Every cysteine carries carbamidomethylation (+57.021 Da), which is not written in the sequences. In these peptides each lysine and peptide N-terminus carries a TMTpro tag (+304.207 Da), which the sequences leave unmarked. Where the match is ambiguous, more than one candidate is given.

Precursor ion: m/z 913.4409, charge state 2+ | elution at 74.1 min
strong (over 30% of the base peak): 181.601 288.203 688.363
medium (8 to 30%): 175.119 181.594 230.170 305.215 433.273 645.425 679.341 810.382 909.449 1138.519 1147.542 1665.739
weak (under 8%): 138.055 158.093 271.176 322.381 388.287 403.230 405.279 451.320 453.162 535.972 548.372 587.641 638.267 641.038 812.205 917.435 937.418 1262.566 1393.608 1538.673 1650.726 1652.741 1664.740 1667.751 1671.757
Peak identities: 175.119 y1 | 288.203 y2 | 403.230 y3 | 688.363 y6 | 917.435 y8 | 1147.542 y10 | 1262.566 y11 | 1393.608 y12 | 433.273 b1 | 679.341 b3 | 810.382 b4 | 909.449 b5 | 1138.519 b7 | 1538.673 b11 | 158.093 y1-NH3 | 271.176 y2-NH3 | 405.279 a1 | 305.215 cleaved tag
Proposed sequence: QMDMVNDGVEDLR (confidence 0.99)
PTMs: only the fixed ones
Chemical formula: C68[13C]7H125N19[15N]2O27S2
Mass error: +0.1 ppm
Share of listed intensity explained: 69%
Taxon: Mus musculus
Measured neutral mass: 1824.867 Da
Peptide ends: one end was not made by the enzyme
Stretches of unproven order: N6-D7, G8-E10

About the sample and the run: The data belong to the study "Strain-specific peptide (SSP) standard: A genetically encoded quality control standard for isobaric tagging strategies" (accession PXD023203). The sample is from Mus musculus. The digesting enzyme was trypsin. Spectra were recorded on Orbitrap Eclipse using HCD fragmentation.